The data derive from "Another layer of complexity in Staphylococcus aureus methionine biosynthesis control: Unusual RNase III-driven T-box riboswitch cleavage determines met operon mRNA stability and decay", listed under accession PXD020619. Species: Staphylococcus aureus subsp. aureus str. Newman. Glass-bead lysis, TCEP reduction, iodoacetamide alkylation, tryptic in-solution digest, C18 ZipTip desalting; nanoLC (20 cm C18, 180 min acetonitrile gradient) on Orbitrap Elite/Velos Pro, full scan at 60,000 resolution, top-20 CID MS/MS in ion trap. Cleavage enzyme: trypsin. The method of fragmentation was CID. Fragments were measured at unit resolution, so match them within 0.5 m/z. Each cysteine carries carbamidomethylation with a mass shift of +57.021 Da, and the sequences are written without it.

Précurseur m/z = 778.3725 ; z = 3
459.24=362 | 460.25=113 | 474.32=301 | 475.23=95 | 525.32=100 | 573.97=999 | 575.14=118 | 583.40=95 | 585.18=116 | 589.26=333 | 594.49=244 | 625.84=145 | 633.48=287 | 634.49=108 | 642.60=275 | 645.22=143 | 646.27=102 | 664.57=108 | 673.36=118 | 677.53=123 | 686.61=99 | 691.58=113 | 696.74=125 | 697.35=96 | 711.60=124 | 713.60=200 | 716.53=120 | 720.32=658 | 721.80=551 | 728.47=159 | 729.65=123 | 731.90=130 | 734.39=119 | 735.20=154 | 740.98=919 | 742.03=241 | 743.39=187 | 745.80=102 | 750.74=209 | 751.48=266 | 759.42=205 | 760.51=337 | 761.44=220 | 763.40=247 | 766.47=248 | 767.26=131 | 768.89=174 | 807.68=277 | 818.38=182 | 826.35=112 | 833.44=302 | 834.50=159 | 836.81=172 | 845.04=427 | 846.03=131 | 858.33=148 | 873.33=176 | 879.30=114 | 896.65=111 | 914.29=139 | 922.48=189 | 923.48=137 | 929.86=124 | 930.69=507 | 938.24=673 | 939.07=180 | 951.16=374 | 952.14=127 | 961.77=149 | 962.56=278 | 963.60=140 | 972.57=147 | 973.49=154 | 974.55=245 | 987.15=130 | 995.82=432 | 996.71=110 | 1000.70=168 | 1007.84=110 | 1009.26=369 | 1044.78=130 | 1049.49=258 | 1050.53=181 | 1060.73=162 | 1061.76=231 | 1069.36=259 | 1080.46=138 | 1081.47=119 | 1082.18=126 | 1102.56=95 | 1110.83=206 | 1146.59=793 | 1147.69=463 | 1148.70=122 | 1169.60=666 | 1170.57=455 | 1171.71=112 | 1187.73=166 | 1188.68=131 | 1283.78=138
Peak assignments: 474.32 is y(4) | 589.26 is y(5) +D | 720.32 is y(6) +M | 833.44 is y(7) +I | 962.56 is y(8) +E | 1049.49 is y(9) +S | 525.32 is y(9)++ | 1146.59 is y(10) +P | 573.97 is y(10)++ | 845.04 is y(14)++ | 938.24 is y(15)++ +W | 995.82 is y(16)++ +D | 459.24 is b(4) | 759.42 is b(6) +WN | 922.48 is b(7) +Y | 594.49 is b(9)++ +KH | 686.61 is b(11)++ +PS | 807.68 is b(13)++ +EI | 930.69 is b(15)++ +MD | 1044.78 is b(17)++ +EV | 460.25 is b(4) isotope | 475.23 is y(4) isotope | 834.50 is y(7) isotope | 923.48 is b(7) isotope | 963.60 is y(8) isotope | 1147.69 is y(10) isotope
What it could be:
  [Delta:H(2)C(2)]-LGFDWNYKHPSEIMDEVAR [80%]
Observed mass: 2332.096 Da